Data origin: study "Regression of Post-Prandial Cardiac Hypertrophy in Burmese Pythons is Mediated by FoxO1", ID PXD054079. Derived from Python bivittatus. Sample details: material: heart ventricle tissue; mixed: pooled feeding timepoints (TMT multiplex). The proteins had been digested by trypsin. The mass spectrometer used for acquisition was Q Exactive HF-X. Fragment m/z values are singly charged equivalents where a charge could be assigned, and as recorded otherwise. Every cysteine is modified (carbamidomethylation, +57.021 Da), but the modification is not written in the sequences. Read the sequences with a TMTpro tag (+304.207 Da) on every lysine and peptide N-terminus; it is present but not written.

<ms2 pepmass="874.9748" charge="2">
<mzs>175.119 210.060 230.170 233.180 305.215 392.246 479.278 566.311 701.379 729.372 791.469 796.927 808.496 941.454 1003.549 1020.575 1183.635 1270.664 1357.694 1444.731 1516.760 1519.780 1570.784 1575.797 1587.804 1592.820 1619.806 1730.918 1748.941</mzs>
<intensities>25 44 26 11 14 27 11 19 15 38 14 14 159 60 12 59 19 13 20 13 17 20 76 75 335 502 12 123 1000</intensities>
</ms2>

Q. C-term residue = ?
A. R (arginine).

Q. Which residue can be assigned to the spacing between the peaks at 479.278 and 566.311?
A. Measured gap 87.033 versus residue mass 87.032: a match to serine (S).

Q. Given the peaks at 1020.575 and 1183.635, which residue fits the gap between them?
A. Gap: 163.060 | Match: tyrosine (Y) | Residue mass: 163.063

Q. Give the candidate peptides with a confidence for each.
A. SSSYPDSNKR
Conf.: 99%

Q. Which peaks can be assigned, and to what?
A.
* 175.119 = y1
* 305.215 = intact tag
* 392.246 = b1
* 479.278 = b2
* 566.311 = b3
* 701.379 = a4
* 729.372 = b4
* 791.469 = y4-NH3
* 808.496 = y4
* 941.454 = b6
* 1003.549 = y6-NH3
* 1020.575 = y6
* 1183.635 = y7
* 1270.664 = y8
* 1357.694 = y9
* 1748.941 = precursor

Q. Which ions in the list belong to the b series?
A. b1, b2, b3, b4 and b6.